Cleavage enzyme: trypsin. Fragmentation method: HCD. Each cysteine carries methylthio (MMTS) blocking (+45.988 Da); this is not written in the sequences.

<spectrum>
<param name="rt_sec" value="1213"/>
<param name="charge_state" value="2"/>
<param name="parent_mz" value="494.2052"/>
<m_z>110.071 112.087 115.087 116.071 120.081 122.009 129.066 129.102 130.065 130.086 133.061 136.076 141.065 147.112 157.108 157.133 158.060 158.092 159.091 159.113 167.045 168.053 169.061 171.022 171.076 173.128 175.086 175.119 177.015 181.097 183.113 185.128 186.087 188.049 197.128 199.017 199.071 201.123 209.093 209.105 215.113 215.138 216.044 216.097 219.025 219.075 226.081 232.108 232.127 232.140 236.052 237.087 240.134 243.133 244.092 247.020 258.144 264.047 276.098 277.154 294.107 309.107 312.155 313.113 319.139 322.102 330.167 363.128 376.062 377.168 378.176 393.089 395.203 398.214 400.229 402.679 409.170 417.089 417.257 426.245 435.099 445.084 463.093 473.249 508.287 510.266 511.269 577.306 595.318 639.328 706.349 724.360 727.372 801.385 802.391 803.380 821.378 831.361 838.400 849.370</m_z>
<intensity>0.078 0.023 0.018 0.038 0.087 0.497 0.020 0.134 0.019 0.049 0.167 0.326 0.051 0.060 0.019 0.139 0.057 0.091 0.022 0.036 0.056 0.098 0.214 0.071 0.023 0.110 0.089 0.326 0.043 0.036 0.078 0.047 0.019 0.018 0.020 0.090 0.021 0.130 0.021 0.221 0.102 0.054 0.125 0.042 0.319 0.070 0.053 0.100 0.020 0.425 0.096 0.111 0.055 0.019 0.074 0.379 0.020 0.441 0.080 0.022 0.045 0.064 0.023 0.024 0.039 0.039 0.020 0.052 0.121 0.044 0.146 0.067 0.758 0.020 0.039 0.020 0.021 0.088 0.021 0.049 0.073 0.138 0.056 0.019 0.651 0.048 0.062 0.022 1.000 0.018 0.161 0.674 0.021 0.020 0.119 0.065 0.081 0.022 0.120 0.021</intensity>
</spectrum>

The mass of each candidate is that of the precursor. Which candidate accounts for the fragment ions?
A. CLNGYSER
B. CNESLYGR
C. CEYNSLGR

Candidate B: CNESLYGR.

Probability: 99%
Assigned peaks: 595.318: y5, 395.203: y3, 724.360: y6, 508.287: y4, 122.009: a1, 264.047: b2, 232.140: y2, 247.020: b2-NH3, 136.076: immonium Y, 175.119: y1, 706.349: y6-H2O, 378.176: y3-NH3, 201.123: int. SL, 376.062: b3-NH3, 838.400: y7, 173.128: int. SL-CO, 215.113: y2-NH3, 236.052: a2, 158.092: y1-NH3, 821.378: y7-NH3, 183.113: int. SL-H2O, 244.092: int. NE, 393.089: b3, 463.093: b4-NH3, 226.081: int. NE-H2O, 216.097: int. NE-CO, 112.087: immonium R-NH3, 312.155: int. ESL-H2O, 577.306: y5-H2O, 277.154: int. LY, 330.167: int. ESL, 157.108: y1-H2O